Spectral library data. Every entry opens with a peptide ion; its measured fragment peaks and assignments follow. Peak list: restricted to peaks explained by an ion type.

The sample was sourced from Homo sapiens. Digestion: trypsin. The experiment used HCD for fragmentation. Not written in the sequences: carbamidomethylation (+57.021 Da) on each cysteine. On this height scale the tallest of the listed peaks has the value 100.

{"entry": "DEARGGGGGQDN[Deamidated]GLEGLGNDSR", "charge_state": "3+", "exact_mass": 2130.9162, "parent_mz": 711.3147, "peak_mz": [159.077, 175.119, 187.071, 245.077, 262.150, 288.118, 472.213, 548.242, 586.253, 643.285, 661.318, 700.303, 718.348, 757.325, 847.389, 885.381, 1000.408, 1115.431, 1172.458], "I": [46, 26, 37, 20, 66, 22, 27, 87, 10, 17, 26, 11, 100, 26, 65, 39, 35, 19, 46], "annotation": ["int(EG-CO)", "y1", "int(EG)", "b2", "y2", "a3", "b4", "y5", "b6", "b7", "y6", "b8", "y7", "b9", "y8", "b10", "b11", "b12", "b13"]}
ID confidence: secure